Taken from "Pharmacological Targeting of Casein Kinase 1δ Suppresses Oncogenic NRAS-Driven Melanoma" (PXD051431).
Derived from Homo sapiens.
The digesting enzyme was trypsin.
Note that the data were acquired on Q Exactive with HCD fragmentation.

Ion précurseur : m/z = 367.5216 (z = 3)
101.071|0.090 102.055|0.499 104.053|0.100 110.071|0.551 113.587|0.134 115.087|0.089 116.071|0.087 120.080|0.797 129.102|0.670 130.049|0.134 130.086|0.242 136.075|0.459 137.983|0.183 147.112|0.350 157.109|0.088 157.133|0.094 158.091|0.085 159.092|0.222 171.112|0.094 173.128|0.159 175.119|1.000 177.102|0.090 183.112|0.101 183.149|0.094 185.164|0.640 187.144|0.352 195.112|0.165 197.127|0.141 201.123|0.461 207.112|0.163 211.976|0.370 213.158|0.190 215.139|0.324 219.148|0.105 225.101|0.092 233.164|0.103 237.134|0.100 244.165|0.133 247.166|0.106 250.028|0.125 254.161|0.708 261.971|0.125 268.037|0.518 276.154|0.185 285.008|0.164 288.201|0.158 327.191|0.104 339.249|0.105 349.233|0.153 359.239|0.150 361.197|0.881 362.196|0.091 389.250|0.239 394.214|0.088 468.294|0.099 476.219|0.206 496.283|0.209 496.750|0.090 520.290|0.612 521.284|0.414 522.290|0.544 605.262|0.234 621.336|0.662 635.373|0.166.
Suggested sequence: RPLEEDWR
How sure: confident, 98%
Modified residues: none
Chemical formula: C48H73N15O15
Calculated mass: 1099.5411 Da
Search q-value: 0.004
Source protein: RNA-binding protein 12B (RBM12B, Q8IXT5)
Protein positions: 621-628
Protein's organism: Homo sapiens
Annotated peaks: 175.12 -> y1 | 361.20 -> y2 | 254.16 -> b2 | 102.06 -> imm E | 605.26 -> y4 | 159.09 -> imm W | 496.28 -> b4 | 476.22 -> y3 | 349.23 -> b3-H2O | 339.25 -> a3 | 237.13 -> b2-NH3 | 157.11 -> y1-H2O | 158.09 -> y1-NH3